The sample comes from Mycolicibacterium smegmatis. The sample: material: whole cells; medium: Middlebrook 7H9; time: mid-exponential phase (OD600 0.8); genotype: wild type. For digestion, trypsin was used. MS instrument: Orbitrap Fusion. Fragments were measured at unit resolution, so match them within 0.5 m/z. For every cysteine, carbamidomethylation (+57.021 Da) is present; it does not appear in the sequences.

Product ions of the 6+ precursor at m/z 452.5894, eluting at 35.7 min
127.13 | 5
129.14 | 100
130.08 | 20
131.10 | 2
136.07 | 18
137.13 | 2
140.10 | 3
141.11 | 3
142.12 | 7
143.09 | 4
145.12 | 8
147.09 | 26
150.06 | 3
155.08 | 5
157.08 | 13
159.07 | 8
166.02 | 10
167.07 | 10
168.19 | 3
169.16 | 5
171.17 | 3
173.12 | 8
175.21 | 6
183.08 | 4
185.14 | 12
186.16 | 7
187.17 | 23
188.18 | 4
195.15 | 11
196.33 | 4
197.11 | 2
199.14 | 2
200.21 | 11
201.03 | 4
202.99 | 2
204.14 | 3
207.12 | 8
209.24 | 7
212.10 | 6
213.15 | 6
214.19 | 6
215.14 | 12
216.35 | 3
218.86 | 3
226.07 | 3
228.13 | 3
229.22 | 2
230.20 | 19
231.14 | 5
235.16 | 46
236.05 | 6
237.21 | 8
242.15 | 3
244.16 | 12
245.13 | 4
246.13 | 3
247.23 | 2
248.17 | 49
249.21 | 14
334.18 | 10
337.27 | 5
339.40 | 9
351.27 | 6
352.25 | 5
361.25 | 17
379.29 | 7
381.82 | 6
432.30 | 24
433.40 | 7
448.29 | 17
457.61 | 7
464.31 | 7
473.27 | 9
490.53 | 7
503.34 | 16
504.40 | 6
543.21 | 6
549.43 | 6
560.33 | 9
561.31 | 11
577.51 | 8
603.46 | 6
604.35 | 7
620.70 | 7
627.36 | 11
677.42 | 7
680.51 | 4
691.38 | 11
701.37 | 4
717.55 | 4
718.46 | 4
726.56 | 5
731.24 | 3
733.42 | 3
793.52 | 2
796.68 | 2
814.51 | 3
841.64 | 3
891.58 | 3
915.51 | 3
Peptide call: TKPHVNIGTIGHVDHGKTTLTAAITK (prob. 99%)
Modified residues: none | Elemental formula: C119H200N36O36 | Calculated mass: 2709.4926 Da | Intensity explained: 33% | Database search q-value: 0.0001 | Protein's organism: Mycolicibacterium smegmatis | Neutral mass: 2709.493 Da | Order not fixed by the main ion series: T1-K2, P3-H4, V5-N6, I7-T19
Fragment matches:
129.14  y1-H2O
147.09  y1
230.20  b2
248.17  y2
339.40  b6^2+
361.25  y3
432.30  y4
433.40  y4 isotope
464.31  b4
503.34  y5
504.40  y5 isotope
604.35  y6
677.42  b6
717.55  y7